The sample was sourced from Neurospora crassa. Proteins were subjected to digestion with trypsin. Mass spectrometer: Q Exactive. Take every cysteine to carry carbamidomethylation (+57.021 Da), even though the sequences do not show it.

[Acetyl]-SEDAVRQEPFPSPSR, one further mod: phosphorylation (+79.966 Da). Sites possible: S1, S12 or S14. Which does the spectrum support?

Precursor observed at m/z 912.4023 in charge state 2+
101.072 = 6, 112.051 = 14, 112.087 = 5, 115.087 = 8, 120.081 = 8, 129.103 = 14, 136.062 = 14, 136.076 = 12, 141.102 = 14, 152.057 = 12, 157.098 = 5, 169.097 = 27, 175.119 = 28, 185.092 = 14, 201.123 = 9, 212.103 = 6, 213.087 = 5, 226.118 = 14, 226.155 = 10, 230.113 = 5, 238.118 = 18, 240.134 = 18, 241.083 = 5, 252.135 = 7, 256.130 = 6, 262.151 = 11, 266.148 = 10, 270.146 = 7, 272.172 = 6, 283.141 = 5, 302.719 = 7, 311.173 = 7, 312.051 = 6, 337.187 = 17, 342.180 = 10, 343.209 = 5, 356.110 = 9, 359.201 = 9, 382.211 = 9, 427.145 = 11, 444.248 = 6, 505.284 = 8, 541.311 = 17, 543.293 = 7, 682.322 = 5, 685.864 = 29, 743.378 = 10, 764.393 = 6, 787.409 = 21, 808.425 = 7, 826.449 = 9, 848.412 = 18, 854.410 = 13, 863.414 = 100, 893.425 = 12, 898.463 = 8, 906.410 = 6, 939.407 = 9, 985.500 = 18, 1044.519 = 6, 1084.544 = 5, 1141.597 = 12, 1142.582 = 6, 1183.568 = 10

Evidence: y12(2+) at 685.864, y13(2+) at 743.378 and y7 at 787.409. Fits S1. Does not fit S12. Compatible with y2 at 262.151, y12(2+) at 685.864 and y7 at 787.409: S1. Not compatible: S14. The modification is placed on S1, which gives [Acetyl]-S[Phospho]EDAVRQEPFPSPSR.

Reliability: 0.99
Identified fragments: 101.072 = imm. Q, 112.087 = imm. R-NH3, 120.081 = imm. F, 175.119 = y1, 241.083 = b2-H3PO4, 262.151 = y2, 342.180 = y3-NH3, 356.110 = b3-H3PO4, 359.201 = y3, 427.145 = b4-H3PO4, 543.293 = y5, 682.322 = b6-H3PO4, 685.864 = y12(2+), 743.378 = y13(2+), 787.409 = y7, 863.414 = p-H3PO4(2+), 939.407 = b8-H3PO4, 1044.519 = y9